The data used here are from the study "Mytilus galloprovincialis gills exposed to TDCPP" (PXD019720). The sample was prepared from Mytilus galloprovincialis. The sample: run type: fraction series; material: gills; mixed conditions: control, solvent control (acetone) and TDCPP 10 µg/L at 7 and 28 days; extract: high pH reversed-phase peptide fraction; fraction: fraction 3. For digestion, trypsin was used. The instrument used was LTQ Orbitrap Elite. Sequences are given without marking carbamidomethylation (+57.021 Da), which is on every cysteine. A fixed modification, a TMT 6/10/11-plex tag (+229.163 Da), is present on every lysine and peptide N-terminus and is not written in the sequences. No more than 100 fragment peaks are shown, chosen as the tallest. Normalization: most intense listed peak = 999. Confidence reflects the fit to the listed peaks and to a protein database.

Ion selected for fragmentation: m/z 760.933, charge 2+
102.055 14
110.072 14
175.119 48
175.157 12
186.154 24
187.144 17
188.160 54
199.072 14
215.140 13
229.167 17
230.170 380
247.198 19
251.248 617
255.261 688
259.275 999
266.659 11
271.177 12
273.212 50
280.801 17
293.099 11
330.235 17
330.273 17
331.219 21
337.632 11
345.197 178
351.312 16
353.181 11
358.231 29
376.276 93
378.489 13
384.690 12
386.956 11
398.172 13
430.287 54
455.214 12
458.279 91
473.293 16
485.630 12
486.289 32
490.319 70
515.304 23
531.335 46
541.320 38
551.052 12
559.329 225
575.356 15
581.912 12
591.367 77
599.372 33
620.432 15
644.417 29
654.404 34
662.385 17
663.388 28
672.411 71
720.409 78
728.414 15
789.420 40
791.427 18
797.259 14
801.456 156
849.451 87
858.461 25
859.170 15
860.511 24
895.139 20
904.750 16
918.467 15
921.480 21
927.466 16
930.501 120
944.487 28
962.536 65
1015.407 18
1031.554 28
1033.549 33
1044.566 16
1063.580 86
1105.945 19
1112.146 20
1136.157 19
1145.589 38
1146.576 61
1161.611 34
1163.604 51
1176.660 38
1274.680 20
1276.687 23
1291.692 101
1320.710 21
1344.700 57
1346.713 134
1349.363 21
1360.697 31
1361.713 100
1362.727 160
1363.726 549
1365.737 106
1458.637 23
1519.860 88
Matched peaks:
imm E: 102.055
cleaved tag: 230.170
b1: 345.197
y1: 376.276
a2: 430.287
b2: 458.279
y2-NH3: 473.293
y2: 490.319
a3: 531.335
b3-H2O: 541.320
b3: 559.329
y3: 591.367
a4: 644.417
b4-H2O: 654.404
b4: 672.411
y4: 720.409
b5: 801.456
y5: 849.451
b6: 930.501
y6: 962.536
b7: 1031.554
y7: 1063.580
b8: 1145.589
y8: 1176.660
Candidates:
#1 DLTIEETNK	confident, 99%
PTMs: only the fixed ones | Explained intensity: 30% | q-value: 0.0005 | Measured neutral mass: 1519.851 Da